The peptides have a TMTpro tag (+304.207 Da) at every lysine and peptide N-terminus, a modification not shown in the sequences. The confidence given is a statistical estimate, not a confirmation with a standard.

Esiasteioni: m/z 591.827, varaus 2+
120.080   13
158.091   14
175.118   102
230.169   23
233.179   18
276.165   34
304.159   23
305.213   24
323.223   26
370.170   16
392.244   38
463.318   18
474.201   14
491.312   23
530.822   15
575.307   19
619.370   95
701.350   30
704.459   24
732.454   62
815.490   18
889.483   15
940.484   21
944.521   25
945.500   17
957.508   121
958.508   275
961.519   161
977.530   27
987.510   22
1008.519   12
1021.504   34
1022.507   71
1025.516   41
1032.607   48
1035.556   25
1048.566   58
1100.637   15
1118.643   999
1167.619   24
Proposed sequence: SVQLM(ox)ER, probable
Calculated mass: 1181.6399 Da
Cleavages seen: 6 of 6
Protein match: Complement C3 (C3, P01027)
Residues: 671-677
Protein's organism: Mus musculus
Observed mass: 1181.639 Da
Stretches of unproven order: none
Peaks accounted for: y1-NH3+ at 158.09; y1+ at 175.12; y2+ at 304.16; intact tag at 305.21; b1+ at 392.24; a2+ at 463.32; b2+ at 491.31; b3+ at 619.37; a4+ at 704.46; b4+ at 732.45; b5-CH4SO+ at 815.49

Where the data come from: Sample organism: Mus musculus. Digestion enzyme: trypsin. Acquisition was done on Orbitrap Fusion Lumos.